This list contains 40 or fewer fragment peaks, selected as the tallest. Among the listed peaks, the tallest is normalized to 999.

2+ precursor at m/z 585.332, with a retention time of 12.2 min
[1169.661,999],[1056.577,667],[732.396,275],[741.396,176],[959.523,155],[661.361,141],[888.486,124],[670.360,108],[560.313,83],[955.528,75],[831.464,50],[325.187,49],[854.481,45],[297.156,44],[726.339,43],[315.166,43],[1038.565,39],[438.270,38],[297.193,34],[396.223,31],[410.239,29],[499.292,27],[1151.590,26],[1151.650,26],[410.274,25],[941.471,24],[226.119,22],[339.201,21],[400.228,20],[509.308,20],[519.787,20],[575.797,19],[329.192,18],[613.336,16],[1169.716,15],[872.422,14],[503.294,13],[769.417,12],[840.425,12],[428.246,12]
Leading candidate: IPAGVATGSQLR
Reliability: near certain
Chemical formula: C50H88N16O16; Calculated monoisotopic mass: 1168.6564 Da; Bond coverage: 8 of 11; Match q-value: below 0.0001; Protein match: Chaperone protein DnaJ (dnaJ, B2UL09); Location: 230-241; Taxon: Akkermansia muciniphila
Fragment assignments: int. PAG (226.12), int. PAGV (325.19), b(4) (339.20), int. PAGVA (396.22), a(5) (410.27), b(5) (438.27), y(4) (503.29), b(6) (509.31), y(11)-H2O^2 (519.79), y(5) (560.31), y(6) (661.36), y(7) (732.40), y(8) (831.46), y(9) (888.49), y(10) (959.52), y(11)-H2O (1038.57), y(11) (1056.58), parent (1169.66)
Likely co-fragmented peptide: NVTIAGNVAPGR, 2+, precursor 584.83. Ions: b(3) (315.17), y(3) (329.19), y(4) (400.23), b(4) (428.25), y(6) (613.34), y(7) (670.36), y(8) (741.40), b(8) (769.42), y(9) (854.48), y(10) (955.53)

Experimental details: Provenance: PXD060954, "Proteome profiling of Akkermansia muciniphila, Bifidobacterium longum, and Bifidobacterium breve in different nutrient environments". In terms of species, the sample is from Akkermansia muciniphila ATCC BAA-835. Conditions of this sample: strain: ATCC BAA-835; treatment: monoculture; medium: BHI base medium; material: cell pellet; time: 24 h. Digestion protease: trypsin. Data were collected on timsTOF Pro.